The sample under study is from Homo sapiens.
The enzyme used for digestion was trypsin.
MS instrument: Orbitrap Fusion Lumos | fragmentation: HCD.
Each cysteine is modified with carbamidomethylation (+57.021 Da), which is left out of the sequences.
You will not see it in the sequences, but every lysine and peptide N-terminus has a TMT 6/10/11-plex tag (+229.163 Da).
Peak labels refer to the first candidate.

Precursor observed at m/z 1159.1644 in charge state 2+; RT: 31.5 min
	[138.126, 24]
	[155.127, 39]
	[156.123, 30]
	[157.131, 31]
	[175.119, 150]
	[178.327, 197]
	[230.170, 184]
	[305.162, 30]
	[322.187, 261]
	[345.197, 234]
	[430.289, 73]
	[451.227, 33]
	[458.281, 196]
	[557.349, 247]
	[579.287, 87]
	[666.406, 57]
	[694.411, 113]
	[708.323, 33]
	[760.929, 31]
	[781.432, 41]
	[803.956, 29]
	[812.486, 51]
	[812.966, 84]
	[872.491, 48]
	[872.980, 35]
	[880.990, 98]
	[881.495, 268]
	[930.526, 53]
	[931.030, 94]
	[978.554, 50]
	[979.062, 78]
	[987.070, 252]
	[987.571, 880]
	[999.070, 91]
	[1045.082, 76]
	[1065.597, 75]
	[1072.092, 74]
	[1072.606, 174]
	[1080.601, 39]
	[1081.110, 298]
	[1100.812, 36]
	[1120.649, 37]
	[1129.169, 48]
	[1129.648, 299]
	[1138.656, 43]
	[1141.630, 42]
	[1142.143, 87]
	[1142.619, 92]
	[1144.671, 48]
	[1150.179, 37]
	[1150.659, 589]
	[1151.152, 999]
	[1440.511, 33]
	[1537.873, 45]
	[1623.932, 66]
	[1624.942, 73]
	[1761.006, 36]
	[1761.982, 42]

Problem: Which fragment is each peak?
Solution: 175.119 -> y1 | 322.187 -> y2 | 451.227 -> y3 | 579.287 -> y4 | 708.323 -> y5 | 1065.597 -> y6 | 1623.932 -> y9 | 1761.006 -> y10 | 880.990 -> y10^2 | 930.526 -> y11^2 | 987.070 -> y12^2 | 345.197 -> b1 | 458.281 -> b2 | 557.349 -> b3 | 694.411 -> b4 | 781.432 -> b5 | 1072.092 -> b12^2 | 305.162 -> y2-NH3 | 803.956 -> y9-NH3^2 | 872.491 -> y10-NH3^2 | 978.554 -> y12-NH3^2 | 430.289 -> a2 | 1150.179 -> precursor-H2O^2 | 1150.659 -> precursor-NH3^2 | 230.170 -> tag ion | 931.030 -> y11^2+i | 979.062 -> y12-NH3^2+i | 1151.152 -> precursor-NH3^2+i | 1624.942 -> y9+i

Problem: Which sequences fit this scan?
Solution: DLVHSNKKEQEFR
Estimated confidence: 0.99

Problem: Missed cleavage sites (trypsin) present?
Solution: Count: 2. Location: after K7 and K8.

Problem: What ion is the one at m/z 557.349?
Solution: m/z 557.349 is due to b3, that is, the first 3 residues (DLV), charge 1+.

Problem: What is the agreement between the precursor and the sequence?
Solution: With a calculated m/z of 1159.1652, the error comes to -0.7 ppm.

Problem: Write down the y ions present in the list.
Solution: y1, y2, y3, y4, y5, y6, y9, y10, y11 and y12.